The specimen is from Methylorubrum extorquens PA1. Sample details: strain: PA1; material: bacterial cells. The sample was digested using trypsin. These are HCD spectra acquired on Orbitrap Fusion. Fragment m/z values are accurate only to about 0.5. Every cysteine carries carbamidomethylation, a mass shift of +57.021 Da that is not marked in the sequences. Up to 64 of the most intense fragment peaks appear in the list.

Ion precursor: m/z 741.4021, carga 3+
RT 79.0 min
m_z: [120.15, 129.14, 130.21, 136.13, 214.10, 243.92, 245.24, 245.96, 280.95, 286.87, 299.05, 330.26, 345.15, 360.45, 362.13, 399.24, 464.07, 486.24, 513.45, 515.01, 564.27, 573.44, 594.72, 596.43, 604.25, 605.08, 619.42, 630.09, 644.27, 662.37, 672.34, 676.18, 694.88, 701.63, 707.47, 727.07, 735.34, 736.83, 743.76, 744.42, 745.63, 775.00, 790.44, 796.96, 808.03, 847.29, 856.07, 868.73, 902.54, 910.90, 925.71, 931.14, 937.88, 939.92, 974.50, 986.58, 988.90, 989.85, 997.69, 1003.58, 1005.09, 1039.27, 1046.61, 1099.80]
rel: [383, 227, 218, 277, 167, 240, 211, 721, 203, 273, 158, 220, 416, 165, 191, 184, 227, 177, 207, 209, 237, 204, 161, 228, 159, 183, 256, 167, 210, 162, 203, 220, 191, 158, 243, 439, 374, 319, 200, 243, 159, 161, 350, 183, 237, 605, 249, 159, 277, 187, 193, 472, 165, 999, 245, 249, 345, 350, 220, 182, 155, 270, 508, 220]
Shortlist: {"MNVGQILETHLGWAAAGLGRK": 0.99}
Calculated monoisotopic mass: 2221.1790 Da
Neutral mass: 2221.184 Da
Stretches of unproven order: M1-N2, Q5-I6, L7-H10, L11-A14, A15-K21
Peak labels: y_7 = 672.34; y_11 = 1099.80; y_15^2 = 790.44; y_17^2 +QI = 910.90; y_18^2 +G = 939.92; y_19^2 +V = 988.90; b_2 +MN = 245.96; b_3 +V = 345.15; y_1-H2O = 129.14; y_16^2 or b_16^2 = 847.29; y_10 or b_9 = 986.58; prec-H2O^3 = 735.34